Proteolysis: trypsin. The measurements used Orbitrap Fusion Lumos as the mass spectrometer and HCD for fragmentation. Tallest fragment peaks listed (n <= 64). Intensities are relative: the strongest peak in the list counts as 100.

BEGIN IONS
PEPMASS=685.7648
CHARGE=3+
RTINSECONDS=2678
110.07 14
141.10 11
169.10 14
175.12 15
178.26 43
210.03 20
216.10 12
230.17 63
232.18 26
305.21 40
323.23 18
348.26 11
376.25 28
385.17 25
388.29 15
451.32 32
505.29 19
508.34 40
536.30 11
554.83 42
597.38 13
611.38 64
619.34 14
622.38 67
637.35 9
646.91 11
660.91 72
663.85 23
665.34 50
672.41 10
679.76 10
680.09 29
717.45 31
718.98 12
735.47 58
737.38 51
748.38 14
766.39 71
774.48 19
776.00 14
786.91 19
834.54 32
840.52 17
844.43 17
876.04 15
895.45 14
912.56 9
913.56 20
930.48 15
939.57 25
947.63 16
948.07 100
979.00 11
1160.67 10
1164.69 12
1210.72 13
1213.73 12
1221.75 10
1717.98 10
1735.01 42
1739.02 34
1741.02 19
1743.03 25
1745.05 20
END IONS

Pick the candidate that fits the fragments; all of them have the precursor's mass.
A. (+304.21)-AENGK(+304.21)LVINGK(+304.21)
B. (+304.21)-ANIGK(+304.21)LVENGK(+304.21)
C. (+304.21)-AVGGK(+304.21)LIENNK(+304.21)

Best fit: A
Matches (b and y ions) = 18 for A, 7 for B and 3 for C.

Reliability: near certain, 99%
What each peak is:
| m/z | ion |
|---|---|
| 660.91 | b7++ |
| 622.38 | y3 |
| 611.38 | b6++ |
| 735.47 | y4 |
| 554.83 | b5++ |
| 508.34 | y2 |
| 305.21 | intact tag |
| 451.32 | y1 |
| 834.54 | y5 |
| 717.45 | b8++ |
| 680.09 | precursor-NH3+++ |
| 376.25 | b1 |
| 505.29 | b2 |
| 774.48 | b9++ |
| 840.52 | y10++ |
| 947.63 | y6 |
| 619.34 | b3 |
| 776.00 | y9++ |
| 718.98 | y8++ |
| 348.26 | a1 |
| 679.76 | precursor-H2O+++ |
| 1221.75 | b6 |